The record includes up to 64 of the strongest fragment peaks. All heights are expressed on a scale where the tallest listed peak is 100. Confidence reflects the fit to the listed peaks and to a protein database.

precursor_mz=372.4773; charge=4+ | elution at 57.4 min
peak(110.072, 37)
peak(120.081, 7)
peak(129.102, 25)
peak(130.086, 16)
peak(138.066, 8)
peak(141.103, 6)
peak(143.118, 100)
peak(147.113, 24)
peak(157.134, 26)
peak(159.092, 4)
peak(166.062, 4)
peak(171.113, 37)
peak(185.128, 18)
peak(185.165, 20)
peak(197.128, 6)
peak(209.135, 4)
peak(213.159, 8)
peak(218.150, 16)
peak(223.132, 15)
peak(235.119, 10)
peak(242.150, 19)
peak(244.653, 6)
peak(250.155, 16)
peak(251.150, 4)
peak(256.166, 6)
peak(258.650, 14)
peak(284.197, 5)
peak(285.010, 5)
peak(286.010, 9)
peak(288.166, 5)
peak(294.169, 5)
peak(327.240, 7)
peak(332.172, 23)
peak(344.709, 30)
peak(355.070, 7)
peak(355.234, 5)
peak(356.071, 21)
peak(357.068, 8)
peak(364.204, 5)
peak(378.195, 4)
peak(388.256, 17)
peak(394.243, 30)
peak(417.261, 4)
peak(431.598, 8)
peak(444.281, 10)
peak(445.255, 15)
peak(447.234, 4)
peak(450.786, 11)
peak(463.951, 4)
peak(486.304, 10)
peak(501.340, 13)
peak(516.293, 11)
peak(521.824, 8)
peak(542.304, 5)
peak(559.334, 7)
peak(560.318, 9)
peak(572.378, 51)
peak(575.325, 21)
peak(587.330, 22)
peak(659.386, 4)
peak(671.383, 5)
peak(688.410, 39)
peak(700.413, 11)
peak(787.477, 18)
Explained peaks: y1 at 147.113; y6 at 575.325; y6++ at 288.166; y7 at 688.410; y7++ at 344.709; y8 at 787.477; y8++ at 394.243; y9++ at 450.786; y10++ at 486.304; y11++ at 521.824; y13+++ at 431.598; y14+++ at 463.951; b3 at 332.172; b4 at 445.255; b4++ at 223.132; b5 at 516.293; b5++ at 258.650; b6 at 587.330; b6++ at 294.169; b7 at 700.413; y1-H2O at 129.102; y1-NH3 at 130.086; y7-NH3 at 671.383; a4 at 417.261; a6 at 559.334; int. LA-CO at 157.134; int. LA at 185.128; int. LV-CO at 185.165; int. LV at 213.159; int. PH at 235.119; int. HL at 251.150; int. LAA at 256.166; int. ALV at 284.197; int. AALV at 355.234; immonium H at 110.072
Proposed peptide: PPHLAALVLARGGSK
Confidence: 99%
Molecular formula: C67H115N21O17
Calculated mass: 1485.8780 Da
Precursor mass error: +1.4 ppm
Explained intensity: 56%
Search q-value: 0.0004
Observed mass: 1485.880 Da
Residues the ladder does not order: A10-S14

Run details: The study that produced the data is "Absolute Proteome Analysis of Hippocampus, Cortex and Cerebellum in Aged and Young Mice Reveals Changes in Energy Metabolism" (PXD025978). The material is from Mus musculus. Experimental condition: strain: C57BL/10J; extract: SDS lysate, MED FASP LysC and trypsin digest. The peptides result from digestion with trypsin. Recorded with HCD fragmentation (instrument: Q Exactive HF).